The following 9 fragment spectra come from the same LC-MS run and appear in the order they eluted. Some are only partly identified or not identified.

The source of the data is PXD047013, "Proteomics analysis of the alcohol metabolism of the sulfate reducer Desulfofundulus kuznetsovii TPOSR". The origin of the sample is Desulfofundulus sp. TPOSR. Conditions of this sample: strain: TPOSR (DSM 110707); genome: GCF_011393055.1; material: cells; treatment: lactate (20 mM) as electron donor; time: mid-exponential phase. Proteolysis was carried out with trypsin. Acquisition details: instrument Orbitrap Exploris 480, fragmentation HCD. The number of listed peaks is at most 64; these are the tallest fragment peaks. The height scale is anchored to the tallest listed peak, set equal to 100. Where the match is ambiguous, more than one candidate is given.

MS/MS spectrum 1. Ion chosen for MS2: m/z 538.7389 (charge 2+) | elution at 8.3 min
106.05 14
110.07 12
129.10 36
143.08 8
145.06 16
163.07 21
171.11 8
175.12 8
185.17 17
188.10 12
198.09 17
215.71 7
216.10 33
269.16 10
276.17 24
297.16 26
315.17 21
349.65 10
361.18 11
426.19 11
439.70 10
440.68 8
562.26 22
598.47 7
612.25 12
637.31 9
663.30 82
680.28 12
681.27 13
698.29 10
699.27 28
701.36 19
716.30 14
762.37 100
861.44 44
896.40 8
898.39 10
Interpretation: QYEHASPTGS
How sure: 75%
Other candidates: n/a
Ions assigned:
* 106.05 = y1 +S
* 163.07 = y2 +G
* 361.18 = y4 +PT
* 716.30 = b6
* 145.06 = y2-18
* 612.25 = b5-17
* 698.29 = b6-18
* 699.27 = b6-17
* 349.65 = b6-18^2+
* 896.40 = b8-18
* 110.07 = H immonium

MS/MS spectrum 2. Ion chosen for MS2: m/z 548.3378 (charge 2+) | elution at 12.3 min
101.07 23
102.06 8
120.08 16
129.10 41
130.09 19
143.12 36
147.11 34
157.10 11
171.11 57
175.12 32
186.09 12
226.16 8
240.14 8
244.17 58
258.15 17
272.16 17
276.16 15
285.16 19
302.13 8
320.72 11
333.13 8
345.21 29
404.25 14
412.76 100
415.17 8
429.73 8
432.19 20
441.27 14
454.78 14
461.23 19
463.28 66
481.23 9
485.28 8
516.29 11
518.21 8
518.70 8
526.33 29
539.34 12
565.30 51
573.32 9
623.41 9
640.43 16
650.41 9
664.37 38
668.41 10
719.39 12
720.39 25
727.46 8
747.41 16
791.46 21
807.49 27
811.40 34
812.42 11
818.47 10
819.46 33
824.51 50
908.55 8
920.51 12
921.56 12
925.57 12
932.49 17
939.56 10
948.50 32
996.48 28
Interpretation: AVTPSPVIRR
How sure: 80%
Other candidates: n/a
Ions assigned:
* 175.12 = y1 +R
* 640.43 = y5
* 320.72 = y5^2+
* 727.46 = y6 +S
* 824.51 = y7 +P
* 412.76 = y7^2+
* 925.57 = y8 +T
* 463.28 = y8^2+
* 171.11 = b2 +AV
* 272.16 = b3 +T
* 623.41 = y5-17
* 807.49 = y7-17
* 404.25 = y7-17^2+
* 143.12 = a2
* 244.17 = a3

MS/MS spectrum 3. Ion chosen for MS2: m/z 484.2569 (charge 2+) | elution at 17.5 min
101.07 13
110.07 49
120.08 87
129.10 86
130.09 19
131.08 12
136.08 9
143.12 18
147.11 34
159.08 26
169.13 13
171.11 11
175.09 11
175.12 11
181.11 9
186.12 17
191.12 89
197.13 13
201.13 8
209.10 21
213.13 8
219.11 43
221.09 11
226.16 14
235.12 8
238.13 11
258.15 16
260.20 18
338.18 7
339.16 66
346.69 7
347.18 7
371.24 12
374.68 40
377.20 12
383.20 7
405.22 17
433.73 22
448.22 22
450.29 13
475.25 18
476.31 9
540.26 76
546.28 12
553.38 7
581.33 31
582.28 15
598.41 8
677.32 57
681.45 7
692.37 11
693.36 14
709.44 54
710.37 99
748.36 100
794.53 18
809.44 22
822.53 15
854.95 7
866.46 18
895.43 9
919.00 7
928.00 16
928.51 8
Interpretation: no reliable match

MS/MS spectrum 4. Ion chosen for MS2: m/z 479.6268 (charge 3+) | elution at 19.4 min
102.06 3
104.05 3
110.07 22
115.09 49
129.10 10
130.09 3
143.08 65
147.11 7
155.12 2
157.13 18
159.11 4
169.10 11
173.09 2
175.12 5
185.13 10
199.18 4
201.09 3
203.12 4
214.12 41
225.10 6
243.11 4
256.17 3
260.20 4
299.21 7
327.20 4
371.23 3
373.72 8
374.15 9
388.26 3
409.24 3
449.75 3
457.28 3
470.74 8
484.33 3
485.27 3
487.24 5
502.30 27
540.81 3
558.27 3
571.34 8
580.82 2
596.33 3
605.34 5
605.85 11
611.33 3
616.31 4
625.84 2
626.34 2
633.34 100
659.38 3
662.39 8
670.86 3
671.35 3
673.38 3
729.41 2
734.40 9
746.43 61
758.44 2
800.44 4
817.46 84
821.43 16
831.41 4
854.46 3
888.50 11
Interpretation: no confident match
Several fragments fit a peptide of similar m/z: AAALMNQLK/2 at m/z 480.27, with b2 143.08, y1 147.11, b3 214.12, y2 260.20, b4 327.20, y3 388.26, y4 502.30, y5 633.34, y6 746.43, y7 817.46, y8 888.50

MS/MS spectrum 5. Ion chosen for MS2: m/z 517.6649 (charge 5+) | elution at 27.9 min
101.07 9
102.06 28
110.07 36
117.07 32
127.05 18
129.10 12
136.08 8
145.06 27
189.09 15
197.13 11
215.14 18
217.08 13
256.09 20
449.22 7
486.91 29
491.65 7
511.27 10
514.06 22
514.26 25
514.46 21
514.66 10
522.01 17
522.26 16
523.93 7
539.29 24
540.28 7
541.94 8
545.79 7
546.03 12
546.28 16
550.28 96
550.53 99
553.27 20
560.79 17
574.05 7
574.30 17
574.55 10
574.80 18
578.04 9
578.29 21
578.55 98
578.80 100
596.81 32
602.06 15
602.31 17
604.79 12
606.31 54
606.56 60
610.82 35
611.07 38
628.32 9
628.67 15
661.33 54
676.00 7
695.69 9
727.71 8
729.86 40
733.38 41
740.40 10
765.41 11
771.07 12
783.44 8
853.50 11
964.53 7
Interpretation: GSELGVRIDAQHEDAFRFMHRI
How sure: 90%
Other candidates: n/a
Chemical formula: C112H174N36O33S
Monoisotopic mass: 2583.2765 Da
Error: +4.5 ppm
Share of listed intensity explained: 33%
Bond coverage: 8 of 21
Protein: UPF0237 protein SAMN02745219_00113 (SAMN02745219_00113, A0A1M6AEG9)
Location: 76-97
Order not fixed by the main ion series: G1-S2, G5-D9, A10-Q11, A15-I22
Ions assigned:
* 539.29 = y8^2+
* 596.81 = y9^2+ +D
* 661.33 = y10^2+ +E
* 729.86 = y11^2+ +H
* 486.91 = y11^3+
* 553.27 = y13^3+ +AQ
* 733.38 = y18^3+
* 771.07 = y19^3+ +L
* 145.06 = b2 +GS
* 127.05 = b2-18
* 256.09 = b3-18
* 117.07 = a2
* 514.06 = prec-18^5+
* 514.26 = prec-17^5+
* 101.07 = Q immonium
* 102.06 = E immonium
* 110.07 = H immonium
* 514.46 = prec-17^5+ iso1
* 514.66 = prec-17^5+ iso2

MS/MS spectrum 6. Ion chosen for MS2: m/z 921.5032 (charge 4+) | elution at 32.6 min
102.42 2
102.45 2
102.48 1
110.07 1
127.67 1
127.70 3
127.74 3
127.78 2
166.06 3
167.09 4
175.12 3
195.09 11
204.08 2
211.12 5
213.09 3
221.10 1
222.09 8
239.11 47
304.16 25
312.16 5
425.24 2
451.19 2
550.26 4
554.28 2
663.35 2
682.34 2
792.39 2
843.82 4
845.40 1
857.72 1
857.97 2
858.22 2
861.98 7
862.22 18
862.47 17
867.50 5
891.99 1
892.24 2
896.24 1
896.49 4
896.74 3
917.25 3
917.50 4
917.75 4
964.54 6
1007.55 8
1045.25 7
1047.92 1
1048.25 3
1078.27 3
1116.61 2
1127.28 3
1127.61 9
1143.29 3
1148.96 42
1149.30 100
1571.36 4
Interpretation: THPDVLEQYAPYGLTK[Acetyl]PIPANLRNHLGLIDER
How sure: 50%
Other candidates: n/a
Ions assigned:
* 175.12 = y1 +R
* 304.16 = y2 +E
* 843.82 = y22^3+
* 867.50 = y23^3+ +A
* 964.54 = y25^3+ +QY
* 1007.55 = y26^3+ +E
* 1045.25 = y27^3+ +L
* 1078.27 = y28^3+ +V
* 1116.61 = y29^3+ +D
* 1148.96 = y30^3+ +P
* 861.98 = y30^4+
* 896.24 = y31^4+ +H
* 239.11 = b2 +TH
* 451.19 = b4 +PD
* 550.26 = b5 +V
* 663.35 = b6 +L
* 792.39 = b7 +E
* 1127.28 = b30^3+
* 221.10 = b2-18
* 211.12 = a2
* 917.25 = prec-17^4+
* 110.07 = H immonium
* 862.22 = y30^4+ iso1
* 862.47 = y30^4+ iso2
* 896.49 = y31^4+ iso1
* 896.74 = y31^4+ iso2
* 917.50 = prec-17^4+ iso1
* 917.75 = prec-17^4+ iso2
* 1127.61 = b30^3+ iso1
* 1149.30 = y30^3+ iso1

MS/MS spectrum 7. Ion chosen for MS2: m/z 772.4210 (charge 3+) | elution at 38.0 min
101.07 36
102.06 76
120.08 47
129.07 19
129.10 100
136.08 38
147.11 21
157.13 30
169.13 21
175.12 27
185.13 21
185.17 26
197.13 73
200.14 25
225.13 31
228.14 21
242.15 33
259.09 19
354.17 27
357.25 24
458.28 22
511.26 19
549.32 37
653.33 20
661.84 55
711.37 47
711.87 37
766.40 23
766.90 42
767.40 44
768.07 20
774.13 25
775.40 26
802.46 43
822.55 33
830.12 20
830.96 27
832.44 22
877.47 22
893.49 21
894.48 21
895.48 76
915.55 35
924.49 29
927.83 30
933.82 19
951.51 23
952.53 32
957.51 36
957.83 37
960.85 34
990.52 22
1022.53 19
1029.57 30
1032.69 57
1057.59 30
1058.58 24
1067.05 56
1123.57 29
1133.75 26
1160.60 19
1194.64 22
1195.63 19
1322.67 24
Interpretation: no reliable match

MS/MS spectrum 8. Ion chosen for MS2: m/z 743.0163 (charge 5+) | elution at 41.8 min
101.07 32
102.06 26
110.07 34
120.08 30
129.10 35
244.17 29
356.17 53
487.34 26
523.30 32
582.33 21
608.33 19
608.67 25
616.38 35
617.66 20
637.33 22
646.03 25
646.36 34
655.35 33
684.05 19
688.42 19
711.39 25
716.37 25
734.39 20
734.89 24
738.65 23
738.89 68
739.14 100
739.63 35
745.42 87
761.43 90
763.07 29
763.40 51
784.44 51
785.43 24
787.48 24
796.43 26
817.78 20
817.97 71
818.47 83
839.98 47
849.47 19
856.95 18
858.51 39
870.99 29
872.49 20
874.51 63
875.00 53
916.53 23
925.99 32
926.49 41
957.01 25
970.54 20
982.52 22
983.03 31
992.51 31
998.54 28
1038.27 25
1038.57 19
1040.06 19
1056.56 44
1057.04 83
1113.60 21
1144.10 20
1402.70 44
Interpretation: AFHPFPVGRLDKDAEGLLLLTNDGKLAHQLLSPK
How sure: 60%
Other candidates: n/a
Ions assigned:
* 244.17 = y2 +PK
* 761.43 = y14^2+
* 817.97 = y15^2+ +L
* 874.51 = y16^2+ +L
* 356.17 = b3 +AFH
* 796.43 = b7
* 925.99 = b17^2+
* 617.66 = b17^3+
* 982.52 = b18^2+ +L
* 655.35 = b18^3+
* 129.10 = y1-18
* 992.51 = b9-17
* 101.07 = Q immonium
* 102.06 = E immonium
* 110.07 = H immonium
* 120.08 = F immonium
* 818.47 = y15^2+ iso1
* 926.49 = b17^2+ iso1
* 983.03 = b18^2+ iso1

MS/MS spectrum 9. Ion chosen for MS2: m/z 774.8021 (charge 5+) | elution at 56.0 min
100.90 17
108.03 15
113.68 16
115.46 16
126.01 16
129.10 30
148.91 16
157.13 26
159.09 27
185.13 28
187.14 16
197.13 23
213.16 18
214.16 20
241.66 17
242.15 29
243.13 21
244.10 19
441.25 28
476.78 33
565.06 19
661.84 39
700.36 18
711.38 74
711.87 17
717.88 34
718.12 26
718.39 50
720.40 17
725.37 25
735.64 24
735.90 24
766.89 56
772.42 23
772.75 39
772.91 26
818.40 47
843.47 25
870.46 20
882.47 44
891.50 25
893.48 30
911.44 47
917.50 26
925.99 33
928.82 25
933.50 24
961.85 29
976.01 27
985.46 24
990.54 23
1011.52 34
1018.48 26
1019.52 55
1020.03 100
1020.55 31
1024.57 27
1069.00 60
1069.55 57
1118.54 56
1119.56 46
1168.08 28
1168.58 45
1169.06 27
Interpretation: IEILTDPVAAVAGADVVVTDVWASMGQEQESEQRKK
How sure: 60%
Other candidates: n/a
Ions assigned:
* 818.40 = y14^2+
* 911.44 = y15^2+ +W
* 1018.48 = y17^2+ +DV
* 1069.00 = y18^2+ +T
* 1118.54 = y19^2+ +V
* 1168.08 = y20^2+ +V
* 243.13 = b2 +IE
* 129.10 = y1-18
* 159.09 = W immonium
* 1168.58 = y20^2+ iso1